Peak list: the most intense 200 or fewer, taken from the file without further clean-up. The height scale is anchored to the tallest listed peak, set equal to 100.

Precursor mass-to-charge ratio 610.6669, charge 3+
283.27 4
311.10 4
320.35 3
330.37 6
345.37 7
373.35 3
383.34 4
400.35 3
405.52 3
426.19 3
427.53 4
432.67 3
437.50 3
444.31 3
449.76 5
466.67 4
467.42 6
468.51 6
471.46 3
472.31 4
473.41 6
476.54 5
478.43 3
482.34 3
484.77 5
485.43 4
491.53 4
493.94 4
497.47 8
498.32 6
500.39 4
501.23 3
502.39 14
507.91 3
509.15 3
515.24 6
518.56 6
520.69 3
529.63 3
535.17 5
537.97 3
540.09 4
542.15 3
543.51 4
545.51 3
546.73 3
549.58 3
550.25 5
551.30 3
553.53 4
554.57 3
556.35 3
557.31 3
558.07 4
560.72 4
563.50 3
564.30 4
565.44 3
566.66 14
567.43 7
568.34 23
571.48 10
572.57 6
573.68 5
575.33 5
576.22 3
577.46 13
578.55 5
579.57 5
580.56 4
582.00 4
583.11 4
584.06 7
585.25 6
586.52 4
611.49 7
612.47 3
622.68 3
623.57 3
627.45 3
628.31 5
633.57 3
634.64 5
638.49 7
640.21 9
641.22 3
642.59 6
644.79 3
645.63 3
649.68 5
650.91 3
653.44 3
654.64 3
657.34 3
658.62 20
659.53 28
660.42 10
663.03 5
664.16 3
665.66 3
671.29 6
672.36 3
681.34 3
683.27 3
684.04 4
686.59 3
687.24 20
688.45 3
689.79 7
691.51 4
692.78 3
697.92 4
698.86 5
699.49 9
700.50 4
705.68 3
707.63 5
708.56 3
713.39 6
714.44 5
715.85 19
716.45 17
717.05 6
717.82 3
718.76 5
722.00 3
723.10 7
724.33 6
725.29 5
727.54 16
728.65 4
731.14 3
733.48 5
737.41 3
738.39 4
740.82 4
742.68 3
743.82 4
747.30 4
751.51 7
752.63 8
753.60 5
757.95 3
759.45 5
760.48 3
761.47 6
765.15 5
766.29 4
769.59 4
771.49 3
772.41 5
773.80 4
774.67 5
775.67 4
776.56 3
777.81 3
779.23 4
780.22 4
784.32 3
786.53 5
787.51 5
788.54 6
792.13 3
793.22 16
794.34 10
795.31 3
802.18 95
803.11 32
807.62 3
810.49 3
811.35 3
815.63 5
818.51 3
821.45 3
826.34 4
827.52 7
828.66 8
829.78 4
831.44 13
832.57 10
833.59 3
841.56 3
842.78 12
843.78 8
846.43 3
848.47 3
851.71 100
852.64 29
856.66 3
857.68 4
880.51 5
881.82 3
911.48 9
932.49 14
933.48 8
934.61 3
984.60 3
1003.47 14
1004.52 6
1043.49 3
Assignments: 659.53: y5, 831.44: y7, 932.49: y8, 1003.47: y9, 502.39: y9++, 566.66: y10++, 658.62: y12++, 715.85: y13++, 802.18: y15++, 851.71: y16++, 568.34: y16+++, 699.49: b7, 828.66: b16++, 577.46: b12-H2O++, 660.42: y5 13C, 700.50: b7 13C, 933.48: y8 13C, 1004.52: y9 13C
Suggested sequence: KVGDDIAKATGDWKGLR
Estimated confidence: 0.99
Mods: none; Calculated monoisotopic mass: 1828.9795 Da; Mass error: -0.4 ppm; Intensity explained: 31%; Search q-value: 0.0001; From protein: Large ribosomal subunit protein uL11 (RPL12, P30050); Protein's organism: Homo sapiens; Observed mass: 1828.979 Da; Residues whose order the peaks leave open: G3-D4, I6-A7, G11-D12, W13-L16

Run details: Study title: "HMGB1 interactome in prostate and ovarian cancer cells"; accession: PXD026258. The sample under study is from Homo sapiens. Experimental condition: material: cancer cells. Digestion enzyme: trypsin. Recorded with CID fragmentation (instrument: LTQ Orbitrap Velos). Fragment m/z values are accurate only to about 0.5.